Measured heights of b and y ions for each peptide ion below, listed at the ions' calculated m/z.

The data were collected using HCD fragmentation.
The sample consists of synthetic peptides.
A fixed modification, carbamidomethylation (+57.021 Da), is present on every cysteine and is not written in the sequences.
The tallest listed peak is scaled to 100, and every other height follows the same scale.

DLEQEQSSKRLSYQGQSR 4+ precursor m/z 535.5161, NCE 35
175.119|35 = y1
195.608|1 = y3^2
224.119|1 = y4^2
229.118|89 = b2
262.151|17 = y2
288.148|3 = y5^2
358.161|8 = b3
369.680|3 = y6^2
390.210|9 = y3
437.237|2 = y11^3
447.231|67 = y4
466.248|8 = y12^3
508.934|12 = y13^3
522.258|1 = b13^3
547.789|24 = y9^2
551.948|19 = y14^3
575.290|26 = y5
583.952|9 = b15^3
594.634|26 = y15^3
611.836|20 = y10^2
626.638|31 = b16^3
637.649|59 = y16^3
655.352|46 = y11^2
675.343|2 = y17^3
698.868|100 = y12^2
738.353|12 = y6
762.898|72 = y13^2
825.385|10 = y7
827.419|93 = y14^2
891.448|5 = y15^2
938.469|8 = y8

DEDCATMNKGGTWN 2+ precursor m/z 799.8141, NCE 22
133.061|30 = y1
245.077|25 = b2
319.140|74 = y2
360.104|25 = b3
420.188|13 = y3
477.209|7 = y4
520.134|25 = b4
534.231|23 = y5
591.172|44 = b5
620.266|18 = y11^2
640.748|8 = b12^2
662.326|31 = y6
677.779|26 = y12^2
692.219|38 = b6
733.787|42 = b13^2
776.369|84 = y7
823.260|20 = b7
907.409|72 = y8
937.303|10 = b8
1008.457|100 = y9
1065.398|9 = b9
1079.494|45 = y10
1122.419|11 = b10
1179.441|16 = b11
1239.525|10 = y11
1280.488|44 = b12
1354.551|6 = y12

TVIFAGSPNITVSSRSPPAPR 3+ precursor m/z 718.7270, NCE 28
175.119|3 = y1
201.123|46 = b2
314.207|20 = b3
461.276|6 = b4
532.313|2 = b5
577.817|3 = y11^2
624.346|2 = y6
739.907|34 = y14^2
783.423|16 = y15^2
811.934|100 = y16^2
847.453|88 = y17^2
920.987|95 = y18^2
977.529|43 = y19^2

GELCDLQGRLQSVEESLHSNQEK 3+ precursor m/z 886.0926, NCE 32
147.113|30 = y1
187.071|65 = b2
300.155|38 = b3
371.678|21 = y6^2
471.736|10 = y8^2
518.257|25 = y4
575.213|17 = b5
600.778|13 = y10^2
605.289|75 = y5
688.297|10 = b6
693.828|15 = y12^2
742.348|72 = y6
855.432|16 = y7
920.961|59 = y16^2
984.990|50 = y17^2
1026.494|13 = b18^2
1029.478|10 = b9
1041.532|65 = y18^2
1071.506|32 = y9
1099.046|83 = y19^2
1142.562|16 = b10
1179.061|100 = y20^2
1200.549|32 = y10
1235.603|25 = y21^2
1270.621|20 = b11
1299.618|13 = y11
1386.650|23 = y12
1456.721|14 = b13

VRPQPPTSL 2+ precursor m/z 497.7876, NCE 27
132.102|17 = y1
219.134|44 = y2
241.148|3 = b4^2
256.177|25 = b2
289.674|19 = b5^2
320.182|1 = y3
338.200|7 = b6^2
353.230|1 = b3
388.724|12 = b7^2
417.234|8 = y4
432.240|10 = b8^2
448.253|1 = y8^2
481.288|100 = b4
514.287|80 = y5
578.341|10 = b5
739.398|17 = y7
776.441|55 = b7
863.473|25 = b8
895.500|1 = y8

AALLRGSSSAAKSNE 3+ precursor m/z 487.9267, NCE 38
143.081|100 = b2
148.060|35 = y1
256.166|18 = b3
262.103|29 = y2
349.135|19 = y3
422.238|2 = b9^2
477.230|47 = y4
525.351|5 = b5
547.265|5 = y11^2
548.267|49 = y5
557.322|2 = b12^2
582.372|3 = b6
600.838|2 = b13^2
603.807|35 = y12^2
619.305|23 = y6
660.349|44 = y13^2
669.404|9 = b7
695.868|12 = y14^2
706.337|8 = y7
756.436|15 = b8
793.369|2 = y8
843.468|95 = b9
914.505|27 = b10
937.422|3 = y10
985.543|4 = b11